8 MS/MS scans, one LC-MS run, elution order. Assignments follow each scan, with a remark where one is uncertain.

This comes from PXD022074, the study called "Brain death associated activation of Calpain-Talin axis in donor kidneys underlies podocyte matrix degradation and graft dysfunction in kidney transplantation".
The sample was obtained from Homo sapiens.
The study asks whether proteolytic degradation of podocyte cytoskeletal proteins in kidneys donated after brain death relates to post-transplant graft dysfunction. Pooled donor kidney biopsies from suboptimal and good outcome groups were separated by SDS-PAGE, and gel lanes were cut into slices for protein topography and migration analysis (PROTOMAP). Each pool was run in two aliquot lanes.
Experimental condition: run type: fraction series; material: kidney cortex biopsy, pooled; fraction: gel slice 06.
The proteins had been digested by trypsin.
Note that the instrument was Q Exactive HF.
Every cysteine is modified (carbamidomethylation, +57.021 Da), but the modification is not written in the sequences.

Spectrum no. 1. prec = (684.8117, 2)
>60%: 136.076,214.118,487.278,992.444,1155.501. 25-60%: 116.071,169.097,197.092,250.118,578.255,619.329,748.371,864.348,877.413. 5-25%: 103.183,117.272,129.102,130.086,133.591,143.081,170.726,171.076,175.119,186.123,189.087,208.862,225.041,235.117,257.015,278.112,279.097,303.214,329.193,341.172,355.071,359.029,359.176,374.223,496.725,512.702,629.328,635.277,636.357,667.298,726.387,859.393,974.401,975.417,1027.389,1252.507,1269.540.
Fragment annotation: 214.118 -> b2, 992.444 -> y7, 487.278 -> y3-H2O, 136.076 -> imm Y, 1155.501 -> y8, 877.413 -> y6, 748.371 -> y5, 578.255 -> y8²⁺, 197.092 -> b2-NH3, 250.118 -> internal-NY-CO, 619.329 -> y4, 635.277 -> y9²⁺, 129.102 -> y1-H2O, 186.123 -> a2, 975.417 -> y7-NH3, 1269.540 -> y9, 859.393 -> y6-H2O, 130.086 -> y1-NH3, 278.112 -> internal-NY, 279.097 -> internal-YD, 1252.507 -> y9-NH3, 303.214 -> y2, 496.725 -> y7²⁺
Rank 1: VNYDEENW[Oxidation]RK, 75%

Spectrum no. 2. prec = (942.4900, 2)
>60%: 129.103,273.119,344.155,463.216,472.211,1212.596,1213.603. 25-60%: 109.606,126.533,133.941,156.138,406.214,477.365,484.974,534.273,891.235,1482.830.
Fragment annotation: 1213.603 -> y10 iso1, 344.155 -> b4, 1212.596 -> y10, 463.216 -> b10-NH3²⁺, 273.119 -> b3, 472.211 -> b5, 129.103 -> y1-H2O, 406.214 -> y3, 534.273 -> y4
Rank 1: ASNAQAKPSSFFLQMQK via the M+1 peak, 90%
Modified residues: none
Matched intensity: 63%
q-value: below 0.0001

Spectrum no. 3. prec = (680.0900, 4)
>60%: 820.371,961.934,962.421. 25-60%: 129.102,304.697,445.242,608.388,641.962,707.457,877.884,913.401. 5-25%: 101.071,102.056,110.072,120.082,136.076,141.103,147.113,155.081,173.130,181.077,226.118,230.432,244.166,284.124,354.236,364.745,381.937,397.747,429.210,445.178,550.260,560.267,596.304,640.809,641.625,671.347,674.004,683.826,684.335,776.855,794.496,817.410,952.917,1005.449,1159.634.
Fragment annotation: 961.934 -> y18²⁺, 820.371 -> y15²⁺, 608.388 -> b5, 129.102 -> y1-H2O, 445.242 -> y5, 877.884 -> y16²⁺, 913.401 -> y17²⁺, 304.697 -> b5²⁺, 707.457 -> b6, 641.962 -> y18³⁺ iso1, 794.496 -> b7, 397.747 -> b7²⁺, 136.076 -> imm Y, 560.267 -> y6, 952.917 -> y18-H2O²⁺, 147.113 -> y1, 284.124 -> internal-PAD, 244.166 -> y2, 776.855 -> y14²⁺, 155.081 -> internal-GP, 641.625 -> y18³⁺, 683.826 -> y12²⁺, 102.056 -> imm E, 1005.449 -> y19²⁺, 354.236 -> b6²⁺, 101.071 -> imm Q, 226.118 -> internal-PQ
Rank 1: LRLPQVSPADSGEYVCRVEN[Deamidated]GSGPK via the M+1 peak, 90%
Modified residues: deamidation on N20
Matched intensity: 75%

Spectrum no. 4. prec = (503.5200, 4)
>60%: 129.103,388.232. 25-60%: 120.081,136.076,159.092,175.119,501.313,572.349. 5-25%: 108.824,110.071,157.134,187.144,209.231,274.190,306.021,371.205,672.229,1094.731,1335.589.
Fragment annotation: 388.232 -> y3, 120.081 -> imm F, 175.119 -> y1, 159.092 -> imm W, 501.313 -> y4, 572.349 -> y5, 157.134 -> a2, 274.190 -> y2, 110.071 -> imm H, 371.205 -> y3-NH3
Rank 1: ALKDFWNLHDPTALNVR via the M+1 peak, 85% or ALKDFWN[Deamidated]LHDPTALNVR, 5%
Either deamidation, or the instrument picked a heavier isotope.
Modified residues: none
Matched intensity: 67%
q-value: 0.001

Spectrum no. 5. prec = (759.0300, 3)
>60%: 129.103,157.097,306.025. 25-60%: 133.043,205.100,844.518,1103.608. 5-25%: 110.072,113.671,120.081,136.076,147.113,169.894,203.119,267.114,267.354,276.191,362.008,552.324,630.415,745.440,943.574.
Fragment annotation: 129.103 -> y1-H2O, 205.100 -> a2, 1103.608 -> y9, 844.518 -> y7, 133.043 -> imm C(cam), 630.415 -> y5, 120.081 -> imm F, 943.574 -> y8, 745.440 -> y6, 147.113 -> y1
Rank 1: TMM[Oxidation]FSEDEALCVVDLLKEK via the M+1 peak, 65% or TM[Oxidation]MFSEDEALCVVDLLKEK via the M+1 peak, 25%
Positional isomers that this scan does not fully resolve.

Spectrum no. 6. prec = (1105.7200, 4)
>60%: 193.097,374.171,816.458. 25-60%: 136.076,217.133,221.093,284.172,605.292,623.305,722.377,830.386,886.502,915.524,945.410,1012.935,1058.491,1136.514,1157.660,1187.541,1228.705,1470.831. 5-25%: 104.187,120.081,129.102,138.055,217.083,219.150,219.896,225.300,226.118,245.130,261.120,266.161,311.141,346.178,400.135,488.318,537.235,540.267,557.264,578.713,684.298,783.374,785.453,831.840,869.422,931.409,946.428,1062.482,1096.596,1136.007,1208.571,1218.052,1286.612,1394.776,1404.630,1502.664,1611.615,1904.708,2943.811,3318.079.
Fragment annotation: 193.097 -> a2, 374.171 -> internal-PFE, 136.076 -> imm Y, 221.093 -> b2, 1187.541 -> y10, 945.410 -> y8, 284.172 -> y2, 1136.514 -> y20²⁺ iso1, 1012.935 -> y18²⁺, 1058.491 -> y9, 830.386 -> y7, 931.409 -> y17²⁺, 783.374 -> internal-PFEYFV, 1286.612 -> y11, 1062.482 -> y19²⁺, 1611.615 -> b14, 537.235 -> internal-PFEY, 557.264 -> y5, 120.081 -> imm F, 1502.664 -> y13, 266.161 -> y2-H2O, 1136.007 -> y20²⁺, 129.102 -> y1-H2O
Rank 1: GYESDMNWEKGEGQPFEYFVYGAACSEVEIDCLTGDHK via the M+2 peak, 75% or GYESDMN[Deamidated]WEKGEGQPFEYFVYGAACSEVEIDCLTGDHK via the M+1 peak, 10%
Either deamidation, or the instrument picked a heavier isotope.

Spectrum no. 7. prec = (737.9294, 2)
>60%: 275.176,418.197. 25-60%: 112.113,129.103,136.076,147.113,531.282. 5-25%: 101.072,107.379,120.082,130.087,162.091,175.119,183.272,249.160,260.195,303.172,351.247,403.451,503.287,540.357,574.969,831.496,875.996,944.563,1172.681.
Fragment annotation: 418.197 -> b3, 275.176 -> a2, 129.103 -> y1-H2O, 531.282 -> b4, 136.076 -> imm Y, 147.113 -> y1, 303.172 -> b2, 260.195 -> y2, 831.496 -> y7, 130.087 -> y1-NH3, 162.091 -> a1, 944.563 -> y8, 503.287 -> a4, 1172.681 -> y10
Rank 1: [Delta:H(2)C(2)]-YLDLLKDTNLIK, 85%
Modified residues: an acetaldehyde adduct on the N-terminus
Matched intensity: 75%
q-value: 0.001

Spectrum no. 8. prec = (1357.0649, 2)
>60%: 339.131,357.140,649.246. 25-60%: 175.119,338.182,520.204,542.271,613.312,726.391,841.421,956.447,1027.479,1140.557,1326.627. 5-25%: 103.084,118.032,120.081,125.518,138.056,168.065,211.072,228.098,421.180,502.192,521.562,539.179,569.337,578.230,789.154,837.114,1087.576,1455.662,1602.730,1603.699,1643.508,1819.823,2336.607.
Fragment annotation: 357.140 -> b3, 339.131 -> b3-H2O, 649.246 -> b5, 1027.479 -> y9, 726.391 -> y6, 175.119 -> y1, 542.271 -> y4, 613.312 -> y5, 520.204 -> b4, 841.421 -> y7, 1140.557 -> y10, 956.447 -> y8, 1326.627 -> y12, 338.182 -> y2, 1602.730 -> y14, 1455.662 -> y13, 502.192 -> b4-H2O, 211.072 -> b2-H2O, 539.179 -> internal-YEMD, 120.081 -> imm F
Rank 1: [Delta:H(2)C(2)]-DSQYEMDSEFEGELADDLAGFYR, 90%
Modified residues: an acetaldehyde adduct on the N-terminus
Matched intensity: 82%
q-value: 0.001